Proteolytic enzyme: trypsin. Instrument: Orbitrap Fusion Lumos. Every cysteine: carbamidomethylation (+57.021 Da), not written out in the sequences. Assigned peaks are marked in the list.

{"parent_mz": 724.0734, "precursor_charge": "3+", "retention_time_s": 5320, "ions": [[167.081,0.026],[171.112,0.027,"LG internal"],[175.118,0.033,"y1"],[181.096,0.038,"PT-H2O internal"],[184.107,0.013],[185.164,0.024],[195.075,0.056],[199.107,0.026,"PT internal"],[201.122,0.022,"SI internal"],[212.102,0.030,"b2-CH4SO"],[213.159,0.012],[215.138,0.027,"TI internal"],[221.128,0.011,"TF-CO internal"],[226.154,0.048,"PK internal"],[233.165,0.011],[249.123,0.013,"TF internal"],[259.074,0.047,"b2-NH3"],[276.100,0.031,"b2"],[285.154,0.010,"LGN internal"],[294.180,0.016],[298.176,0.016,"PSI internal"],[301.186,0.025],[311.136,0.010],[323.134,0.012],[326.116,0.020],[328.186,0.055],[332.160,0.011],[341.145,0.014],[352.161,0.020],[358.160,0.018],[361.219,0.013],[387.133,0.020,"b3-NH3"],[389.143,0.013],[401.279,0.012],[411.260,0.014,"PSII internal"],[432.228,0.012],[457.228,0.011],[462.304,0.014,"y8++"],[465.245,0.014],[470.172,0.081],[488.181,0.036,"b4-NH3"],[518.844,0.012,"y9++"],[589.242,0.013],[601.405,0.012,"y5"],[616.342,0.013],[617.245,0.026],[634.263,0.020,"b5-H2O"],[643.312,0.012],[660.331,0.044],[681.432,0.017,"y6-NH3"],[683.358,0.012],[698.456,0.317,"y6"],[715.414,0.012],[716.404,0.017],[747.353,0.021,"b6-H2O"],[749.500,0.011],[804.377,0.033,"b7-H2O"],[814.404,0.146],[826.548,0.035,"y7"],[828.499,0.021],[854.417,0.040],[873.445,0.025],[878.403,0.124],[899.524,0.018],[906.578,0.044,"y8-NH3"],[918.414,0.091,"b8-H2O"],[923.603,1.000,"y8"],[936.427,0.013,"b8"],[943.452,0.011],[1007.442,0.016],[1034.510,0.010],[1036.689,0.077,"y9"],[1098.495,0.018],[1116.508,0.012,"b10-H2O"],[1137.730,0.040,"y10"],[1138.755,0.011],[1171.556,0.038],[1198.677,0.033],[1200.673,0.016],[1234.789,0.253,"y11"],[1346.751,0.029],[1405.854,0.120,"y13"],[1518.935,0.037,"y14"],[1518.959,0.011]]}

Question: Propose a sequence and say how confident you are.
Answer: QM[Oxidation]QTFLGNPTIPKPSIILR (secure, 99%)